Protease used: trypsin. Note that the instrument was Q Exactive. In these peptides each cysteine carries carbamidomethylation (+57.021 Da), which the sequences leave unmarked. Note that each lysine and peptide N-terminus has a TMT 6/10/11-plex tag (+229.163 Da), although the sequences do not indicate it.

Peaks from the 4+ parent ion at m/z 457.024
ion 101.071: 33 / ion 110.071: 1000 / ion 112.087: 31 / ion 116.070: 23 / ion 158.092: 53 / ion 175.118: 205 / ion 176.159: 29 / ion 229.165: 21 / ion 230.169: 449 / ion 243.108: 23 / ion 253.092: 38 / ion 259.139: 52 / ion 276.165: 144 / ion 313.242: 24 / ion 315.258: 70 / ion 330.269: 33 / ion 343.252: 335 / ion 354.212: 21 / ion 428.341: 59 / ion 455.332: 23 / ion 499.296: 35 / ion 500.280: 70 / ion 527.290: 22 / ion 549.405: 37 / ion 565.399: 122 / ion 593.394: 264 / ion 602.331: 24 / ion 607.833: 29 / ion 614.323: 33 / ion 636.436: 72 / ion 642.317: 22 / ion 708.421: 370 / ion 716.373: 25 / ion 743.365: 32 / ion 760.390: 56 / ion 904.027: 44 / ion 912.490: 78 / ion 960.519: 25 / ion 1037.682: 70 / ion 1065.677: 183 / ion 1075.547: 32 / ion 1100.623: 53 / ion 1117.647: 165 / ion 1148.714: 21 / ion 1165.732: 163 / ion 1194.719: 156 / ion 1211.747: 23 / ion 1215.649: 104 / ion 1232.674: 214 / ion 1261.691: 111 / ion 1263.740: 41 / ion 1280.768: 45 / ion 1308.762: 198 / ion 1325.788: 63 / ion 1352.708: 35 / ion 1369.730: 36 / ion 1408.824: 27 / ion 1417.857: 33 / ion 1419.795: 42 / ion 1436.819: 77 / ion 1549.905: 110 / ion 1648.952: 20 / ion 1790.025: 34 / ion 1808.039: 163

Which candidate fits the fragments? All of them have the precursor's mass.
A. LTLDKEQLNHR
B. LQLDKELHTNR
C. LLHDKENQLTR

Candidate C, LLHDKENQLTR.

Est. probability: 99%
Marked peaks: 175.12 y1 | 276.17 y2 | 760.39 y6 | 1117.65 y7 | 1232.67 y8 | 1369.73 y9 | 343.25 b1 | 593.39 b3 | 708.42 b4 | 1065.68 b5 | 1194.72 b6 | 1308.76 b7 | 1436.82 b8 | 1549.91 b9 | 158.09 y1-17 | 259.14 y2-17 | 499.30 y4-18 | 500.28 y4-17 | 614.32 y5-17 | 743.37 y6-17 | 1100.62 y7-17 | 1215.65 y8-17 | 607.83 y8-18^2 | 1352.71 y9-17 | 1419.80 b8-17 | 315.26 a1 | 428.34 a2 | 565.40 a3 | 1037.68 a5 | 1280.77 a7 | 1408.82 a8 | 243.11 NQ internal | 253.09 HD internal | 602.33 DKE internal | 716.37 DKEN internal | 101.07 Imm-Q | 110.07 Imm-H | 112.09 Imm-R-17 | 230.17 cleaved tag